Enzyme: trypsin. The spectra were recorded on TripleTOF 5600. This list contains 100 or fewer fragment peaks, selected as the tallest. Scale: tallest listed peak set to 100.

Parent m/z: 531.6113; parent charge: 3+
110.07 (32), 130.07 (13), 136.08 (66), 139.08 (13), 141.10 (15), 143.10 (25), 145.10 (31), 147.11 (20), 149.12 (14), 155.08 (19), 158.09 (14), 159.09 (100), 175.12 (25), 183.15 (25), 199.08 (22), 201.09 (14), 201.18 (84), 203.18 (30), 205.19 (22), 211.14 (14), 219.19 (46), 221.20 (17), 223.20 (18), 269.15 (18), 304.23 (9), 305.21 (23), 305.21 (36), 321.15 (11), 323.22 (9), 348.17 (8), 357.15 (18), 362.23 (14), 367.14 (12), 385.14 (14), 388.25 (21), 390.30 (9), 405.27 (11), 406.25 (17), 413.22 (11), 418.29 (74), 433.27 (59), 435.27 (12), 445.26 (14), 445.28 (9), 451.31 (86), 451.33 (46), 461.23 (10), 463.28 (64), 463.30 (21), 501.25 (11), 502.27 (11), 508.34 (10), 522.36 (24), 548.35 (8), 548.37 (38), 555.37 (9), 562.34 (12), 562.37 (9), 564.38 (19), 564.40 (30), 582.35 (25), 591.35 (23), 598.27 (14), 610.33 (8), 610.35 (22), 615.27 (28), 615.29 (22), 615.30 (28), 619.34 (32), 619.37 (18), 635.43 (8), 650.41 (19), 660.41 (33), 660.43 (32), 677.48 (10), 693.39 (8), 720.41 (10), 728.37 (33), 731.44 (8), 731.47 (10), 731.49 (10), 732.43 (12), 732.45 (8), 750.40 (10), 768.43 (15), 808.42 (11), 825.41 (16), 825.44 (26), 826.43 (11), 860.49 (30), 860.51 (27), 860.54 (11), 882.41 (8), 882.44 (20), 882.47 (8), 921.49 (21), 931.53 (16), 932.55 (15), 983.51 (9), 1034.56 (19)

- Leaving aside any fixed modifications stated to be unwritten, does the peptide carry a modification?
  Yes. To report: an iTRAQ 8-plex tag on the N-terminus.

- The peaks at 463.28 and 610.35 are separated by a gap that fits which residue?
  Measured gap 147.07 versus residue mass 147.07: a match to phenylalanine (F).

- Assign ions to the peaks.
  136.08 (immonium Y), 463.28 (b2), 305.21 (cleaved tag), 728.37 (y5), 175.12 (y1), 582.35 (a3), 615.29 (y4), 610.35 (b3), 882.44 (y7), 406.25 (b1), 825.41 (y6), 768.43 (b5), 598.27 (y4-NH3), 158.09 (y1-NH3), 435.27 (a2), 501.25 (y3), 808.42 (y6-NH3), 321.15 (y2-NH3), 413.22 (y6 2+), 750.40 (b5-H2O), 983.51 (y8), 445.28 (b2-H2O), 693.39 (b4-H2O)

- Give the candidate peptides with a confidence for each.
  1. (itraq8)-TGFTGPLNYYR, 99%

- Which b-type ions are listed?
  b1, b2, b3 and b5.